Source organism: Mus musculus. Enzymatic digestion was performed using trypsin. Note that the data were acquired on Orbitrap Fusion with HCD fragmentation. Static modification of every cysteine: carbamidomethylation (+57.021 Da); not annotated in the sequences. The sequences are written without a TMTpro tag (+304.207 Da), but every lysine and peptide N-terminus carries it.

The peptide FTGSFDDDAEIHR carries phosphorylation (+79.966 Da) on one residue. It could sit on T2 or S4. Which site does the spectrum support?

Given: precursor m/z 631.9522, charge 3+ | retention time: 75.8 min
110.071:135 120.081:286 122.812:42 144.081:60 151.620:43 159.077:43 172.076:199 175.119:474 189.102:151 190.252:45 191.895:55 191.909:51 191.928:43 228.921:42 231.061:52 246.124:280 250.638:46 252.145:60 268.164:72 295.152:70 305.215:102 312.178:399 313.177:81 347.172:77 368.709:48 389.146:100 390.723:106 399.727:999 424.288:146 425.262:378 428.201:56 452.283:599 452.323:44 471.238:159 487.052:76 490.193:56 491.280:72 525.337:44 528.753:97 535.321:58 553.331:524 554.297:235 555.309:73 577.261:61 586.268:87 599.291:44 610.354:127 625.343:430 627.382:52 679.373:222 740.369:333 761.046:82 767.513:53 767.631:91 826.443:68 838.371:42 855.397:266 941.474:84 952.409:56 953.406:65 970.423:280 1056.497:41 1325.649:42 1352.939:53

The modification is assigned to S4: FTGS(ph)FDDDAEIHR. b2 at 553.331 and b3 at 610.354: consistent with S4, not with T2.

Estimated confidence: very strong, 99%
Ion assignments: 110.071 (Imm-H), 120.081 (Imm-F), 159.077 (internal TG), 175.119 (y1), 231.061 (internal DD), 295.152 (y2-NH3), 305.215 (tag ion), 312.178 (y2), 313.177 (y5++), 424.288 (a1), 425.262 (y3), 428.201 (y7++), 452.283 (b1), 525.337 (a2), 535.321 (b2-H2O), 553.331 (b2), 599.291 (precursor-H3PO4+++), 610.354 (b3), 625.343 (y5), 679.373 (b4-H3PO4), 740.369 (y6), 826.443 (b5-H3PO4), 838.371 (y7-NH3), 855.397 (y7), 941.474 (b6-H3PO4), 952.409 (y8-H2O), 953.406 (y8-H2O 13C), 970.423 (y8), 1056.497 (b7-H3PO4)